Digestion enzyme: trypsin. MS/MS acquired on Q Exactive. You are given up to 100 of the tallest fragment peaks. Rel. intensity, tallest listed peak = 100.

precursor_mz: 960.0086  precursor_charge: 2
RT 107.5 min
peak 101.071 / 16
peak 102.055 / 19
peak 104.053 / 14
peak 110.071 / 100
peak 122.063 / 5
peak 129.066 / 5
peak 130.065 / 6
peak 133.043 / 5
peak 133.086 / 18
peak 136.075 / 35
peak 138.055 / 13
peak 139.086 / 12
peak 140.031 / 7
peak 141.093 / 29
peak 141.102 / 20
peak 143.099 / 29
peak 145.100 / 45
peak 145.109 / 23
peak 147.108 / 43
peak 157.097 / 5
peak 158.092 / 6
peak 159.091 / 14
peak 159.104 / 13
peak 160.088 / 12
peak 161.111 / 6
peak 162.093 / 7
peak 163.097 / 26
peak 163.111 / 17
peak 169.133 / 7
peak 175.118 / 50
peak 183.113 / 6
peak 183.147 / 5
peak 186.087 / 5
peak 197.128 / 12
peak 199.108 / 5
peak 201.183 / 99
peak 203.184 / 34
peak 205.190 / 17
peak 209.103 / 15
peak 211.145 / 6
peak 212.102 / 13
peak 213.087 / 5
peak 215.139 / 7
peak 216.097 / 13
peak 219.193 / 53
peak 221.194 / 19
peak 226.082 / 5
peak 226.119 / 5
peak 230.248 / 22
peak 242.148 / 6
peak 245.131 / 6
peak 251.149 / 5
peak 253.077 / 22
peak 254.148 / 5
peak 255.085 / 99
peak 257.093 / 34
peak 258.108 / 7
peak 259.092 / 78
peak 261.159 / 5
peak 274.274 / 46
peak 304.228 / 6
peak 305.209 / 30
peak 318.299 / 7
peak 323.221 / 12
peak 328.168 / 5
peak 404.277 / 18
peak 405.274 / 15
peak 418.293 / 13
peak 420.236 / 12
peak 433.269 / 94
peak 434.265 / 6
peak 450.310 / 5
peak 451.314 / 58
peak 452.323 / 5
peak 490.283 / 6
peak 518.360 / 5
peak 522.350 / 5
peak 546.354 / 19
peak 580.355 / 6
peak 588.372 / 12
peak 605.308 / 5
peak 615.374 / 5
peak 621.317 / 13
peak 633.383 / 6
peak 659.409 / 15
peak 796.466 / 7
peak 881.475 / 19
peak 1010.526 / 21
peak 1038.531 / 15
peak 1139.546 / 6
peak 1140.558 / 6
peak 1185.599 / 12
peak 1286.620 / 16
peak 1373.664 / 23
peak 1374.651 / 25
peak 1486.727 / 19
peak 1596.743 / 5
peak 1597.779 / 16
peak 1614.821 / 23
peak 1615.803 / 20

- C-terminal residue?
  Arginine, R.

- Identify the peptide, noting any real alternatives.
  [+304.2054]-QLSFEEFIMLMAR (prob. 0.99)

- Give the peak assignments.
  101.071 -> Q immonium, 102.055 -> E immonium, 104.053 -> M immonium, 158.092 -> y(1)-NH3, 175.118 -> y(1), 305.209 -> tag ion, 405.274 -> a(1), 433.269 -> b(1), 490.283 -> y(4), 518.360 -> a(2), 546.354 -> b(2), 615.374 -> b(3)-H2O, 621.317 -> y(5), 633.383 -> b(3), 881.475 -> y(7), 1010.526 -> y(8), 1038.531 -> b(6), 1139.546 -> y(9), 1140.558 -> y(9) M+1, 1185.599 -> b(7), 1286.620 -> y(10), 1373.664 -> y(11), 1486.727 -> y(12)

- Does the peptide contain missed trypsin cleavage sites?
  No missed sites.

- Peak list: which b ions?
  b1, b2, b3, b6 and b7.